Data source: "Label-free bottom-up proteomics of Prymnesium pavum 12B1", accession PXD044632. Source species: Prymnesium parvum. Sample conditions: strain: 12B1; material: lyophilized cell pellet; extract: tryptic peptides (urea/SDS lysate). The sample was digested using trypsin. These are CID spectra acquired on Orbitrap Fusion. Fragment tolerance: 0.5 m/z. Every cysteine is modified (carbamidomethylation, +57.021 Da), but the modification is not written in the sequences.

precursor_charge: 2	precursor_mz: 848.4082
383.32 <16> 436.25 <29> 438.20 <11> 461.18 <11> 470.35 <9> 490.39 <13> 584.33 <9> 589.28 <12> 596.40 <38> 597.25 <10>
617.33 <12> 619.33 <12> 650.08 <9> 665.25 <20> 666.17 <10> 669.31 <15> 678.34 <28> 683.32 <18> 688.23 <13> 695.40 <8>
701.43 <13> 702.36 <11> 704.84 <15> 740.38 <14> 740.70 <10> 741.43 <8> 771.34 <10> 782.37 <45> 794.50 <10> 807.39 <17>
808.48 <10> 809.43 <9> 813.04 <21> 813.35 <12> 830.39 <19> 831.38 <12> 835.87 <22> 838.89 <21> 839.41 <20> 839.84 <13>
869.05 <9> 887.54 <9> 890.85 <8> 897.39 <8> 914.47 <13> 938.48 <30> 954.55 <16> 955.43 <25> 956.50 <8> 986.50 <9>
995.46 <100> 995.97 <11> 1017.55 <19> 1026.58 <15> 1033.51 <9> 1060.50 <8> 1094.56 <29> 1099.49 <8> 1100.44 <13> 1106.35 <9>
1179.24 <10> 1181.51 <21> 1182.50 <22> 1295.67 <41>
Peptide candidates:
  DATINSVGGVYESLDR (confident)
Mods: none; Molecular formula: C71H114N20O28; Monoisotopic mass: 1694.8111 Da; Cleavages seen: 9 of 15; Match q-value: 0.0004; Order taken from the database: D1-T3, G9-V10, S13-R16
Fragment ions: 490.39 y4 | 584.33 b6-H2O | 619.33 y5 | 683.32 b7-H2O | 701.43 b7 | 704.84 y13++ | 740.38 b8-H2O | 782.37 y6 | 839.41 precursor-H2O++ | 897.39 b10-NH3 | 914.47 b10 | 938.48 y8 | 995.46 y9 | 1060.50 b11-NH3 | 1094.56 y10 | 1181.51 y11 | 1295.67 y12